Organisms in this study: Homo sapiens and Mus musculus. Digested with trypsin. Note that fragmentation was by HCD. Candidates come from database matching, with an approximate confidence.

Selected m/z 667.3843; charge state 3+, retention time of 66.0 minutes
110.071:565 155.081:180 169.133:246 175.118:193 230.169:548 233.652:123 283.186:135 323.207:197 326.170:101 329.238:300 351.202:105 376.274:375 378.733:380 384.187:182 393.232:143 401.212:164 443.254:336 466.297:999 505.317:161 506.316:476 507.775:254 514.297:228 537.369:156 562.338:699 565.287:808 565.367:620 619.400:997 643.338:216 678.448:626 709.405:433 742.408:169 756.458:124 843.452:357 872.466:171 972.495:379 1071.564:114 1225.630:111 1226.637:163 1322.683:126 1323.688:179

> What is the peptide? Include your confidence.
1. (+229.16)-VHVLPGPVETVELPER - 99%

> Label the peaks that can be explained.
175.118: y1
401.212: y3
514.297: y4
643.338: y5
742.408: y6
843.452: y7
972.495: y8
1071.564: y9
1225.630: y11
1322.683: y12
329.238: b1
466.297: b2
233.652: b2(2+)
565.367: b3
283.186: b3(2+)
678.448: b4
384.187: y3-NH3
537.369: a3
155.081: PG internal
326.170: PVE internal
351.202: PGPV internal
110.071: imm(H)
230.169: cleaved tag
1226.637: y11 M+1
1323.688: y12 M+1
Probable co-eluting peptide: (+229.16)-YLLHEEDYFGEK(+229.16) (3+, m/z 667.68): y1 376.274, y2 505.317, b2 506.316, y3 562.338, b3 619.400, y4 709.405, b4 756.458, y5 872.466